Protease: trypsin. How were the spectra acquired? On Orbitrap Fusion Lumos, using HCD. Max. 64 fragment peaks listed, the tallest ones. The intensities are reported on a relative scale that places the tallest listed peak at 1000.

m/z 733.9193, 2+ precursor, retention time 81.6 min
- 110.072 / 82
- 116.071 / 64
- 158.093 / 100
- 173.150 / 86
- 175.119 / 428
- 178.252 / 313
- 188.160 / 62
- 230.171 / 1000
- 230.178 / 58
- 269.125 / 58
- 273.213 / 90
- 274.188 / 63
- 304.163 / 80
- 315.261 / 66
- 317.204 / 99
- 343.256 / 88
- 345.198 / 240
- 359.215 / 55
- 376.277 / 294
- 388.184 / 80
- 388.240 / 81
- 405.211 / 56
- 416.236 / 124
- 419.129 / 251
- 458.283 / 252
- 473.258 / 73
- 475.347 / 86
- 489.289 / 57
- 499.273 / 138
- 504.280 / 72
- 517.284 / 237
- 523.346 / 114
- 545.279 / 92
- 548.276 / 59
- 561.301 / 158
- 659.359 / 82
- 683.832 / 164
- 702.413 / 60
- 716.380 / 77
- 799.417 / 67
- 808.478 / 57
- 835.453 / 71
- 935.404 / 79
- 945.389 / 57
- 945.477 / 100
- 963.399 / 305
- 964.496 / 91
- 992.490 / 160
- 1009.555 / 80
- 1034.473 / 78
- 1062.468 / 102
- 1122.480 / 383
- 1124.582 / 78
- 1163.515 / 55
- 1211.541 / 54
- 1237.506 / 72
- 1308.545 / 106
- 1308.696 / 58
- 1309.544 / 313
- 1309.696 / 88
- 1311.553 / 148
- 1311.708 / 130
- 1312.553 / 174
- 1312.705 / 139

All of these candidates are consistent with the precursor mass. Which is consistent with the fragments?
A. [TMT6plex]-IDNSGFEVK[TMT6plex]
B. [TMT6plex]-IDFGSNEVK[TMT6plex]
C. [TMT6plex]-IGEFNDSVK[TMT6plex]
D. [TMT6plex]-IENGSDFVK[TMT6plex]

[TMT6plex]-IDNSGFEVK[TMT6plex] (A). Matches among the b and y ions: 10 for A, 7 for B, 5 for C and 5 for D.

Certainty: 99%
Annotation:
230.171 → cleaved tag
315.261 → a1
343.256 → b1
376.277 → y1
458.283 → b2
475.347 → y2
659.359 → b4
716.380 → b5
808.478 → y5
964.496 → a7
992.490 → b7
1009.555 → y7
1124.582 → y8